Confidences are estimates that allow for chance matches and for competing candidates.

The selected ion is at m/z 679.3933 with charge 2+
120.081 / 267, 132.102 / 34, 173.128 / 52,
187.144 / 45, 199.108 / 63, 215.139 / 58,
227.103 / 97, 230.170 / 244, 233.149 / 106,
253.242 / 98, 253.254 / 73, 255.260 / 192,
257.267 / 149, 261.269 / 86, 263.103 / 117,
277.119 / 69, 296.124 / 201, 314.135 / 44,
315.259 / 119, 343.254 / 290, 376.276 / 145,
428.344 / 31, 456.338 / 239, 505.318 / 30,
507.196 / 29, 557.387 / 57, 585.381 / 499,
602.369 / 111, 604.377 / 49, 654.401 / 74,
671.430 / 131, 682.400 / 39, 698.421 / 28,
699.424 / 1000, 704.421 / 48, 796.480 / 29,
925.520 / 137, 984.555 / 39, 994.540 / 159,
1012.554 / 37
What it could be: {"(+229.16)-IIENPESLTL": "99%"}
Formula: C58[13C]4H105N12[15N]O20 | Calculated monoisotopic mass: 1356.7703 Da | Precursor mass error: +1.3 ppm | Matched intensity: 69% | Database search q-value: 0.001 | From protein: Dihydrolipoamide acetyltransferase component of pyruvate dehydrogenase complex (KIW84_066128, A0A9D4WGX6) | Organism: Pisum sativum | Measured neutral mass: 1356.772 Da | Order not shown by the fragments: none
Peak labels:
b4	699.42
b3	585.38
b1	343.25
cleaved tag	230.17
b2	456.34
internal PES-H2O	296.12
b7-H2O	994.54
b6	925.52
a4	671.43
a1	315.26
y2	233.15
internal PE	227.10
internal PE-CO	199.11
y2-H2O	215.14
a3	557.39
internal PES	314.14
a7	984.56
b4-NH3	682.40
b7	1012.55
y1	132.10
a2	428.34
b5	796.48

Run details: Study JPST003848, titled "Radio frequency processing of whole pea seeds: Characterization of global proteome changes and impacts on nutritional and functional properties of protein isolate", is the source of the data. The specimen is from Lathyrus oleraceus subsp. oleraceus. Sample conditions: material: seed protein isolate. Digested with trypsin. Spectra were acquired on Q Exactive.